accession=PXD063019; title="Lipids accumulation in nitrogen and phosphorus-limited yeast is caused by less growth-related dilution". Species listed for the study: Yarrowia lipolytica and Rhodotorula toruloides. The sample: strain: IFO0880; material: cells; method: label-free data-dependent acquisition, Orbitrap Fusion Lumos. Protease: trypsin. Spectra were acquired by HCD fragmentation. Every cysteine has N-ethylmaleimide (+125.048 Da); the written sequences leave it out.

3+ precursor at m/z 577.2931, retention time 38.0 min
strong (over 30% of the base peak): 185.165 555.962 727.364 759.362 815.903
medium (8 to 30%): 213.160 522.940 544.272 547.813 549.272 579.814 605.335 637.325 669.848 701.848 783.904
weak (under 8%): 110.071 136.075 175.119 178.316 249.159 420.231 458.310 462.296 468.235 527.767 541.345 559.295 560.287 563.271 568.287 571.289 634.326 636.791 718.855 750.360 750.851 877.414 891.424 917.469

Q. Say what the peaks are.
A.
* 175.119 = y1
* 458.310 = y4
* 420.231 = y7++
* 579.814 = y9++
* 637.325 = y10++
* 701.848 = y11++
* 468.235 = y11+++
* 759.362 = y12++
* 815.903 = y13++
* 544.272 = y13+++
* 213.160 = b2
* 891.424 = b7
* 563.271 = b9++
* 636.791 = b10++
* 541.345 = y5-CH4SO
* 547.813 = y9-CH4SO++
* 669.848 = y11-CH4SO++
* 727.364 = y12-CH4SO++
* 750.360 = y12-H2O++
* 750.851 = y12-NH3++
* 783.904 = y13-CH4SO++
* 185.165 = a2
* 555.962 = precursor-CH4SO+++
* 571.289 = precursor-H2O+++
* 110.071 = immonium H
* 136.075 = immonium Y

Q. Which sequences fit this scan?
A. VLDEDRYPHM[Oxidation]IAVR
P(correct): 0.99